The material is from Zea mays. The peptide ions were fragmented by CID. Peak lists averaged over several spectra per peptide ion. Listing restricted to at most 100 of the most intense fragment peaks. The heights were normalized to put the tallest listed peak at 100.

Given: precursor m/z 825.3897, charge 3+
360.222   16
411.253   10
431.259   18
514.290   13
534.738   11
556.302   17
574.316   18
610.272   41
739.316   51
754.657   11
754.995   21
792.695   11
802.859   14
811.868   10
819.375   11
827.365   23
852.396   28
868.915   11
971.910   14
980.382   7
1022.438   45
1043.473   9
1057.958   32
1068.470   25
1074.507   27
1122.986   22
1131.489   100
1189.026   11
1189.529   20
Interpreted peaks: 610.27: y5, 739.32: y6 +E, 852.40: y7 +L, 1068.47: y9 +SE, 534.74: y9²⁺, 971.91: y16²⁺, 1022.44: y17²⁺ +T, 1057.96: y18²⁺ +A, 1131.49: y19²⁺ +F, 754.66: y19³⁺, 360.22: b3 +VLF, 431.26: b4 +A, 811.87: b14²⁺, 514.29: b5-H2O, 802.86: b14-H2O²⁺, 819.38: prec-H2O³⁺, 755.00: y19³⁺+i
Best candidate: VLFATC(cam)FDHTTLSELEGYDQK
Reliability: 0.90
Modified residues: carbamidomethylation on C6
Calculated mass: 2473.1471 Da
Backbone bonds with an ion: 8 of 20